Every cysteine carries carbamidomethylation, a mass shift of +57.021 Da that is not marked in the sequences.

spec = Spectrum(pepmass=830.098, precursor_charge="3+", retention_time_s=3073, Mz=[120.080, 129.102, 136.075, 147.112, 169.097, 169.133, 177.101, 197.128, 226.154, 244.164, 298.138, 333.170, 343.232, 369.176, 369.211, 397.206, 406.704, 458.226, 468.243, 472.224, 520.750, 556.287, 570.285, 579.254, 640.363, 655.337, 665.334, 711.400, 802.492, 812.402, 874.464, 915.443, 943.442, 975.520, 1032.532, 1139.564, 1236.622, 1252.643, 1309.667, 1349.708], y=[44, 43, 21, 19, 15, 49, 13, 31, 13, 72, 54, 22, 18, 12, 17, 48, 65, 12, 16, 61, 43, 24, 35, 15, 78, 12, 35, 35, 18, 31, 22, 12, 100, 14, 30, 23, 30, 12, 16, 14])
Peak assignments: b(8)+ (943.442), y(6)+ (640.363), y(2)+ (244.164), b(7)++ (406.704), b(8)++ (472.224), internal-PAE (298.138), internal-PV-CO (169.133), internal-PAEV (397.206), imm. F (120.080), b(9)++ (520.750), y(1)-H2O+ (129.102), b(10)++ (570.285), b(6)+ (665.334), y(7)+ (711.400), internal-PV (197.128), b(7)+ (812.402), y(12)+ (1236.622), y(10)+ (1032.532), b(10)+ (1139.564), b(6)++ (333.170), y(8)+ (874.464), imm. Y (136.075), y(1)+ (147.112), y(3)+ (343.232), b(12)+ (1309.667), internal-AP (169.097), y(13)+ (1349.708), y(2)-H2O+ (226.154), b(11)+ (1252.643), a(8)+ (915.443), internal-APAE (369.176), b(12)++ (655.337)
Proposed peptide: KLNDGHFMPVLGFGTYAPAEVPK, near certain
Modified residues: none; Chemical formula: C116H174N28O31S; Monoisotopic mass: 2487.2621 Da; Intensity explained: 90%; Bond coverage: 14 of 22; Precursor neutral mass: 2487.272 Da

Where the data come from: Sample organism: Homo sapiens. Experimental condition: clinical group: histologically normal; time: fetal; material: liver; extract: basic reversed-phase peptide fractionation; method: basic reversed-phase fractionation, LTQ Orbitrap Elite; fraction: 02. Fragmentation type: HCD.